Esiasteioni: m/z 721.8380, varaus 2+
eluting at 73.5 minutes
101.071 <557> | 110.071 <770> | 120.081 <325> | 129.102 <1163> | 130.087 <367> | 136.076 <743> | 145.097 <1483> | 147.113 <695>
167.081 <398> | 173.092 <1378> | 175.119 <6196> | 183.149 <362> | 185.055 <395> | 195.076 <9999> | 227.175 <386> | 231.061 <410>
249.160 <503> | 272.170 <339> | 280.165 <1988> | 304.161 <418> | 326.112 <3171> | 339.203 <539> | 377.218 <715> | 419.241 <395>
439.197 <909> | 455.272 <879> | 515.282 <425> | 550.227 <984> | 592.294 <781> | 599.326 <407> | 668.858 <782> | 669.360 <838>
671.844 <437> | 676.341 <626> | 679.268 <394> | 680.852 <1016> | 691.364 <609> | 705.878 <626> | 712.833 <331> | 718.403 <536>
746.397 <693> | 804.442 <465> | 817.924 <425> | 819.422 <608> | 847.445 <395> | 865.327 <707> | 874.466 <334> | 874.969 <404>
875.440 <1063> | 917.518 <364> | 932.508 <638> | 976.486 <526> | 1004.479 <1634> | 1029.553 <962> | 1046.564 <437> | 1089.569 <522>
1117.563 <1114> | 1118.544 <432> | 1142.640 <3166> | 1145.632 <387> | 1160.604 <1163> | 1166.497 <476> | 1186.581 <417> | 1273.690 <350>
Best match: RGLQGSFEELC(triox)R
Posterior probability: 90%
PTMs: trioxidation on C11
Calculated mass: 1441.6620 Da
Precursor mass error: -0.4 ppm
Explained intensity: 33%
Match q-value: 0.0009
Protein: Long-chain-fatty-acid--CoA ligase 1 (Acsl1, P41216)
Residues: 616-627
Organism: Mus musculus
Order taken from the database: R1-Q4, G5-S6
Peaks accounted for:
101.071 <557> Imm-Q | 110.071 <770> ? | 120.081 <325> Imm-F | 129.102 <1163> ? | 130.087 <367> ? | 136.076 <743> ? | 145.097 <1483> ? | 147.113 <695> ?
167.081 <398> ? | 173.092 <1378> ? | 175.119 <6196> y1 | 183.149 <362> ? | 185.055 <395> ? | 195.076 <9999> ? | 227.175 <386> ? | 231.061 <410> ?
249.160 <503> ? | 272.170 <339> ? | 280.165 <1988> ? | 304.161 <418> ? | 326.112 <3171> y2 | 339.203 <539> ? | 377.218 <715> ? | 419.241 <395> ?
439.197 <909> y3 | 455.272 <879> b4 | 515.282 <425> ? | 550.227 <984> y4-H2O | 592.294 <781> ? | 599.326 <407> b6 | 668.858 <782> ? | 669.360 <838> ?
671.844 <437> ? | 676.341 <626> ? | 679.268 <394> y5-H2O | 680.852 <1016> ? | 691.364 <609> ? | 705.878 <626> ? | 712.833 <331> parent-H2O++ | 718.403 <536> a7
746.397 <693> b7 | 804.442 <465> ? | 817.924 <425> ? | 819.422 <608> ? | 847.445 <395> a8 | 865.327 <707> ? | 874.466 <334> ? | 874.969 <404> ?
875.440 <1063> b8 | 917.518 <364> ? | 932.508 <638> ? | 976.486 <526> a9 | 1004.479 <1634> b9 | 1029.553 <962> ? | 1046.564 <437> ? | 1089.569 <522> a10
1117.563 <1114> b10 | 1118.544 <432> ? | 1142.640 <3166> ? | 1145.632 <387> ? | 1160.604 <1163> ? | 1166.497 <476> ? | 1186.581 <417> ? | 1273.690 <350> ?

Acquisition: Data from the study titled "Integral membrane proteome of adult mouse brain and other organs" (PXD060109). The sample material stems from Mus musculus. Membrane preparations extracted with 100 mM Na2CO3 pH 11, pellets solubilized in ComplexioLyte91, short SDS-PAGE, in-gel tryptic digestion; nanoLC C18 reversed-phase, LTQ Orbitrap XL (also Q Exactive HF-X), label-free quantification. Sample details: genotype: wild type; material: kidney; extract: integral membrane fraction (carbonate-extracted); time: adult. The protease here was trypsin.